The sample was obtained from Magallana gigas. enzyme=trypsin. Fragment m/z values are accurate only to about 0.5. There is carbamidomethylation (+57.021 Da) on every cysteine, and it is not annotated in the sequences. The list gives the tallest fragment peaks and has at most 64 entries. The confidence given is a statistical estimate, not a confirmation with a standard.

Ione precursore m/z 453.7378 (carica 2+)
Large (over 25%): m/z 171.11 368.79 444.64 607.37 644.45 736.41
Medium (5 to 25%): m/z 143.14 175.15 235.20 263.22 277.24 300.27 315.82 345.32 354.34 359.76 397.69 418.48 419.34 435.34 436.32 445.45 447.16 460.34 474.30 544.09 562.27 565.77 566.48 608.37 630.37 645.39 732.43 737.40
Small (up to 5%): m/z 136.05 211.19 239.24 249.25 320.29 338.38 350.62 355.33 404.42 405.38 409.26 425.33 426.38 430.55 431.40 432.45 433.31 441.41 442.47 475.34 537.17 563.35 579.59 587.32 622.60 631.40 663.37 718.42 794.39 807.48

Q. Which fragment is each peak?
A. a(2) = 143.14, b(2) = 171.11, y(1) = 175.15, b(3) = 300.27, y(3) = 345.32, y(6)-H2O(2+) = 359.76, y(6)(2+) = 368.79, y(7)(2+) = 425.33, precursor-H2O(2+) = 444.64, y(4) = 460.34, b(5) = 562.27, b(5)+i = 563.35, y(5) = 607.37, y(5)+i = 608.37, y(6)-H2O = 718.42, b(7) = 732.43, y(6) = 736.41, y(6)+i = 737.40

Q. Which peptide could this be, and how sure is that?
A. GIEFDGIR, probability 99%

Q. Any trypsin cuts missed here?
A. Count: 0.

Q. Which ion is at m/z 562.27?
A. The ion b(5) accounts for m/z 562.27: the first 5 residues (GIEFD), charge 1+.

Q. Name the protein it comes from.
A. Dihydrolipoyl dehydrogenase (CGI_10028528, K1Q330), residues 1198 to 1205 (shared; other genes: 3).

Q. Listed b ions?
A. b2, b3, b5 and b7.